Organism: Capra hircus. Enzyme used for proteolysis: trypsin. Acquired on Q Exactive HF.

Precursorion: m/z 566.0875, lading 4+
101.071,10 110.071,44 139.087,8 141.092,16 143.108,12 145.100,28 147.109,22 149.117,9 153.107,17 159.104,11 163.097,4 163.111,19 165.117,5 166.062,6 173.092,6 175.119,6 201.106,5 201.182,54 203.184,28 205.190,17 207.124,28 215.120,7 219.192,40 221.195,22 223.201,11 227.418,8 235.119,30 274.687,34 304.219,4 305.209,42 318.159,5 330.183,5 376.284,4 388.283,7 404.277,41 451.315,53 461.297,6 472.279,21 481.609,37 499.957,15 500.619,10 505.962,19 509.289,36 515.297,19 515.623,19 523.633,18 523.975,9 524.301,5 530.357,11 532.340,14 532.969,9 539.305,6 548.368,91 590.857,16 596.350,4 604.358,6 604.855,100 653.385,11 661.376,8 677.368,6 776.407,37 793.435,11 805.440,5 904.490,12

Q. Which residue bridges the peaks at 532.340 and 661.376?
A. The peaks are 129.036 apart, matching glutamate (E) with residue mass 129.043.

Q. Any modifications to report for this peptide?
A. Yes, the peptide bears an iTRAQ 8-plex tag on the N-terminus, an iTRAQ 8-plex tag on K5 and an iTRAQ 8-plex tag on K12.

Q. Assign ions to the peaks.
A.
604.855 b5++
548.368 y2+
451.315 y1+
110.071 immonium H
305.209 tag ion
404.277 b1+
481.609 b7+++
776.407 b4+
274.687 y2++
235.119 PH internal
207.124 PH-CO internal
515.297 b8+++
532.340 b2+
653.385 b6++
530.357 y2-H2O+
101.071 immonium Q
661.376 b3+
604.358 b11+++
173.092 TA internal
596.350 b5-NH3++
376.284 a1+

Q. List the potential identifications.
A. [+304.2054]-VQEDK[+304.2054]PHTAVPK[+304.2054]
Posterior probability: 99%

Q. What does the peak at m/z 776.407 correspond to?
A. The ion b4+ gives the peak at m/z 776.407; it corresponds to the first 4 residues (VQED), charge 1+.

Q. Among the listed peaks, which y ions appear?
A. y1 and y2.

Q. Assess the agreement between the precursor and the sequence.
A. The computed m/z is 566.0900; the error is therefore -4.3 ppm.

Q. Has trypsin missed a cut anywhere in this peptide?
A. No, none.